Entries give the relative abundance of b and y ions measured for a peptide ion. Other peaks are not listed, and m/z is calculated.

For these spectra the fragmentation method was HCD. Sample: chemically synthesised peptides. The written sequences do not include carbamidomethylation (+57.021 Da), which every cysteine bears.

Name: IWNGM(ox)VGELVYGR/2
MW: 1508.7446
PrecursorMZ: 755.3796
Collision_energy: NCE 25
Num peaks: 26
175.119 4 y1
232.140 33 y2
300.171 91 b2
395.204 69 y3
414.214 22 b3
471.235 8 b4
494.272 26 y4
520.266 3 y9(2+)
548.776 2 y10(2+)
605.798 17 y11(2+)
607.356 23 y5
618.270 13 b5
698.838 42 y12(2+)
717.339 16 b6
736.399 11 y6
774.360 1 b7
793.420 97 y7
892.489 41 y8
903.403 5 b8
1016.487 5 b9
1039.524 12 y9
1096.546 46 y10
1115.555 6 b10
1210.589 100 y11
1278.619 3 b11
1396.668 2 y12

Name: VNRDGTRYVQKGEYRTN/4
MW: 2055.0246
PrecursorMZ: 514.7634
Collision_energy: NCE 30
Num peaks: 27
133.061 3 y1
234.108 2 y2
370.172 7 y6(2+)
370.220 2 b3
390.210 7 y3
397.207 3 b10(3+)
400.212 11 b7(2+)
434.220 23 y7(2+)
439.906 2 b11(3+)
458.913 19 b12(3+)
481.744 19 b8(2+)
485.247 58 b4
498.249 2 y8(2+)
501.927 22 b13(3+)
524.602 68 y13(3+)
531.278 69 b9(2+)
553.273 59 y4
556.281 2 b14(3+)
595.307 100 b10(2+)
608.315 2 b15(3+)
629.315 5 y10(2+)
652.993 4 y16(3+)
659.355 59 b11(2+)
682.315 22 y5
687.865 3 b12(2+)
739.337 75 y6
867.432 9 y7

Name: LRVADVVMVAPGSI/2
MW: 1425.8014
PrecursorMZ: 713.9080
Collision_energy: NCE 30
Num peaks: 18
132.102 5 y1
219.134 9 y2
276.155 5 y3
373.208 100 y4
377.235 2 b7(2+)
440.298 1 b4
442.755 6 b8(2+)
444.245 25 y5
492.289 3 b9(2+)
555.325 6 b5
654.393 4 b6
753.462 12 b7
773.423 1 y8
884.502 21 b8
983.571 31 b9
1054.608 96 b10
1208.682 3 b12
1295.714 1 b13

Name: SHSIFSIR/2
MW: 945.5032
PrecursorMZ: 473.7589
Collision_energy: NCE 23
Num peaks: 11
175.119 7 y1
225.098 70 b2
312.130 11 b3
375.235 4 y3
425.214 4 b4
430.243 17 y7(2+)
522.303 14 y4
572.283 2 b5
635.388 19 y5
722.420 100 y6
772.399 1 b7

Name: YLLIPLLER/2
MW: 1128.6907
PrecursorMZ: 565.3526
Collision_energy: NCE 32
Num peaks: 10
175.119 6 y1
277.155 61 b2
314.195 8 y5(2+)
390.239 24 b3
417.246 2 y3
530.330 2 y4
627.382 100 y5
740.466 23 y6
853.551 48 y7
966.635 4 y8

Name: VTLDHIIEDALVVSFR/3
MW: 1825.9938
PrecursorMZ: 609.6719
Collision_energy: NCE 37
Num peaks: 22
175.119 17 y1
201.123 8 b2
322.187 7 y2
409.219 43 y3
461.256 2 b8(2+)
508.288 100 y4
518.769 5 b9(2+)
554.288 1 b10(2+)
566.293 22 b5
607.356 82 y5
679.377 30 b6
720.440 20 y6
791.477 6 y7
792.461 14 b7
906.504 5 y8
921.504 5 b8
1035.547 5 y9
1036.531 23 b9
1107.568 25 b10
1148.631 7 y10
1220.652 5 b11
1261.715 2 y11

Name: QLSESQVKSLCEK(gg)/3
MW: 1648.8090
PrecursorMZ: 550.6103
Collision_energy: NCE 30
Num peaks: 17
242.150 24 b2
261.156 100 y1
390.198 25 y2
439.724 11 y6(2+)
489.258 19 y7(2+)
550.229 44 y3
553.287 9 y8(2+)
596.803 64 y9(2+)
661.324 18 y10(2+)
663.313 10 y4
695.338 43 b12(2+)
704.840 76 y11(2+)
750.345 31 y5
761.383 7 y12(2+)
878.440 43 y6
977.508 24 y7
1192.599 6 y9

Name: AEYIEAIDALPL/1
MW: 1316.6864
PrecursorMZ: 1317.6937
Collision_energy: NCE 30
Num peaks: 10
132.102 2 y1
201.087 24 b2
229.155 16 y2
364.150 69 b3
477.234 70 b4
606.277 45 b5
677.314 100 b6
790.398 29 b7
905.425 40 b8
976.462 33 b9

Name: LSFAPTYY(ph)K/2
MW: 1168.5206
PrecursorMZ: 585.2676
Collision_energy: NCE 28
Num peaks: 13
201.123 12 b2
348.192 12 b3
376.157 28 y5(2+)
390.142 8 y2
411.675 3 y6(2+)
419.229 6 b4
485.210 1 y7(2+)
553.206 9 y3
654.253 8 y4
751.306 100 y5
822.343 28 y6
969.412 22 y7
1056.444 18 y8

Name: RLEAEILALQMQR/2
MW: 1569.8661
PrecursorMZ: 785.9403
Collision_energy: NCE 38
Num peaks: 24
175.119 100 y1
270.192 8 b2
303.178 15 y2
399.235 23 b3
413.245 10 b7(2+)
434.218 11 y3
448.764 10 b8(2+)
562.277 11 y4
599.315 43 b5
675.361 10 y5
712.399 41 b6
746.398 27 y6
825.483 41 b7
859.482 32 y7
896.520 76 b8
972.566 40 y8
1009.604 40 b9
1101.609 16 y9
1137.663 34 b10
1172.646 48 y10
1268.703 13 b11
1301.688 35 y11
1396.762 11 b12
1414.772 35 y12

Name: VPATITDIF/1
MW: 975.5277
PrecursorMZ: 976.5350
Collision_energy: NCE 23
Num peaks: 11
197.128 1 b2
268.166 1 b3
369.213 8 b4
482.297 27 b5
495.245 1 y4
583.345 13 b6
608.329 2 y5
698.372 54 b7
709.377 4 y6
811.456 100 b8
877.467 6 y8

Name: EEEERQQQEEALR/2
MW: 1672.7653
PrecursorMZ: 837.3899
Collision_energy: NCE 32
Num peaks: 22
175.119 100 y1
259.092 8 b2
288.203 7 y2
359.240 57 y3
465.202 7 b7(2+)
488.283 40 y4
579.305 7 y9(2+)
593.752 16 b9(2+)
617.325 10 y5
643.826 10 y10(2+)
658.273 20 b10(2+)
673.279 36 b5
745.384 15 y6
801.337 24 b6
873.442 11 y7
929.396 19 b7
1001.501 27 y8
1057.454 16 b8
1186.497 26 b9
1315.540 28 b10
1386.577 18 b11
1499.661 23 b12

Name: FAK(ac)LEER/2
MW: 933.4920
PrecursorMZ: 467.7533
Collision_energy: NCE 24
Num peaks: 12
175.119 10 y1
219.113 32 b2
304.162 17 y2
358.701 55 y5(2+)
389.218 56 b3
394.219 26 y6(2+)
433.204 38 y3
502.302 5 b4
546.288 92 y4
631.345 1 b5
716.394 100 y5
787.431 44 y6

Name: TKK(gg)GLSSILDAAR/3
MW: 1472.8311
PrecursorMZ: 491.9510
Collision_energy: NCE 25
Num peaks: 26
175.119 3 y1
230.150 3 b2
246.156 3 y2
273.156 12 y5(2+)
317.193 18 y3
321.700 3 b5(2+)
329.698 5 y6(2+)
365.216 4 b6(2+)
373.214 1 y7(2+)
408.732 13 b7(2+)
416.730 1 y8(2+)
432.220 68 y4
465.274 20 b8(2+)
473.272 2 y9(2+)
521.816 9 b9(2+)
545.304 100 y5
579.330 3 b10(2+)
622.852 5 y11(2+)
642.393 11 b5
658.388 14 y6
686.899 1 y12(2+)
729.425 8 b6
745.420 10 y7
816.457 23 b7
832.452 8 y8
929.541 16 b8